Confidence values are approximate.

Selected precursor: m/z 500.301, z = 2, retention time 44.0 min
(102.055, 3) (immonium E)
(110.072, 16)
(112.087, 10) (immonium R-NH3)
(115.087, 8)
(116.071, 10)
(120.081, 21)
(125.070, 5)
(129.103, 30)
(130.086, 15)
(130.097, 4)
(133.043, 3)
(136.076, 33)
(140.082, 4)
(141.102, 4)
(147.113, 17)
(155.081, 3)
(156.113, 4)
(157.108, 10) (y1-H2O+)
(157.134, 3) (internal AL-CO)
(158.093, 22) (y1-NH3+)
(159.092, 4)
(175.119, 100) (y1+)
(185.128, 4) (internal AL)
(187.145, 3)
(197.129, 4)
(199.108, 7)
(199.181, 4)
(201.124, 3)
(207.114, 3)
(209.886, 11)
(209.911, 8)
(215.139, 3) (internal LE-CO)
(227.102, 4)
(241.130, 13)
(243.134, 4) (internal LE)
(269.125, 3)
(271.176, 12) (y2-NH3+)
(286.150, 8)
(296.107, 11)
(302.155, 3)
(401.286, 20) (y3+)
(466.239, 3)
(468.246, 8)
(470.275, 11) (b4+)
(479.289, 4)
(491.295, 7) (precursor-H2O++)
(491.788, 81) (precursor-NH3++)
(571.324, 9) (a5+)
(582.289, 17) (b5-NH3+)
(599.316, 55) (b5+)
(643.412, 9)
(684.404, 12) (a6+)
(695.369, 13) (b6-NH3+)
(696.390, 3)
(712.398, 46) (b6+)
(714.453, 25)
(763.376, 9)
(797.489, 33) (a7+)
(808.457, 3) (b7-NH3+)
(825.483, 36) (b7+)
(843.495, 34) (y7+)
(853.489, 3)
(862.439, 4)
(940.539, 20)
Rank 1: RALEEIIR (95%)
Modifications: none | Chemical formula: C43H78N14O13 | Intensity explained: 61% | Bond coverage: 5 of 7 | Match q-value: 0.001

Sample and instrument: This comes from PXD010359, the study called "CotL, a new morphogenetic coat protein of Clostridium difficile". The biological material was derived from Clostridioides difficile 630. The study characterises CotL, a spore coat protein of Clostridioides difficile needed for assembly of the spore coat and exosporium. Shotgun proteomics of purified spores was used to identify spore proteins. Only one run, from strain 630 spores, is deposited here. Experimental condition: strain: 630; material: spores; extract: total spore proteins, urea 8 M. Enzyme used for proteolysis: trypsin. Instrument used: Q Exactive HF. Fragmentation used: HCD.